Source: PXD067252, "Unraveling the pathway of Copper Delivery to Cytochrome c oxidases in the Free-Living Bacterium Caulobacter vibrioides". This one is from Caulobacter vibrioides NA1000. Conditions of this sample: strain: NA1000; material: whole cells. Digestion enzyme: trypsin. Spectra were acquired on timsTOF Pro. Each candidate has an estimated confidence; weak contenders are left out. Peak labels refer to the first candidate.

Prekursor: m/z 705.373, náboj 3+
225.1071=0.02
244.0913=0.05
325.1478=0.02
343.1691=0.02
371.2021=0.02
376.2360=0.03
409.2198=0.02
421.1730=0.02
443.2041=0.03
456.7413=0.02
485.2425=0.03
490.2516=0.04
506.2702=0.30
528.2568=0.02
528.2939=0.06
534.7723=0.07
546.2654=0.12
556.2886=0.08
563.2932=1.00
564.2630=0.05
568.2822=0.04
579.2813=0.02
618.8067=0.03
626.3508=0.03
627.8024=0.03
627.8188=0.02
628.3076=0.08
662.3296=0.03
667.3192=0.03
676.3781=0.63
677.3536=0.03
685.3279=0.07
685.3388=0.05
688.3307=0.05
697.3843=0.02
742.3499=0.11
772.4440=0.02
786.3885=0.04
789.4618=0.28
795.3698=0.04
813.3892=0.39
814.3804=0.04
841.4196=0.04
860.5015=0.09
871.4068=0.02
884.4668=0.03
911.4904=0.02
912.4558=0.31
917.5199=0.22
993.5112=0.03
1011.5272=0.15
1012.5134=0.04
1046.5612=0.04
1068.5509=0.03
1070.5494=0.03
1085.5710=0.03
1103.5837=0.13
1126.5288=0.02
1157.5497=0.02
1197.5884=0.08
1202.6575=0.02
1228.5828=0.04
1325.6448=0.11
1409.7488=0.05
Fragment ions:
409.2198 → y3 +YAR
506.2702 → y4 +P
563.2932 → y5 +G
676.3781 → y6 +I
789.4618 → y7 +L
860.5015 → y8 +A
917.5199 → y9 +G
1046.5612 → y10 +E
1103.5837 → y11 +G
1202.6575 → y12 +V
443.2041 → b4
556.2886 → b5 +L
685.3279 → b6 +E
343.1691 → b6++
742.3499 → b7 +G
813.3892 → b8 +A
912.4558 → b9 +V
1011.5272 → b10 +V
1068.5509 → b11 +G
534.7723 → b11++
1197.5884 → b12 +E
627.8024 → b13++ +G
1325.6448 → b14 +A
546.2654 → y5-NH3
1085.5710 → y11-H2O
667.3192 → b6-H2O
795.3698 → b8-H2O
993.5112 → b10-H2O
618.8067 → b13-H2O++
528.2939 → a5
884.4668 → a9
244.0913 → internal-GEG
Call: AFSHLEGAVVGEGALIGPYAR
Estimated confidence: almost certain
Formula: C96H148N26O28; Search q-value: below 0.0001; Source protein: Bifunctional protein GlmU (glmU, B8GYT1); Location: 304-324; Protein's organism: Caulobacter vibrioides; Observed mass: 2113.097 Da; Order not fixed by the main ion series: A1-H4, Y19-R21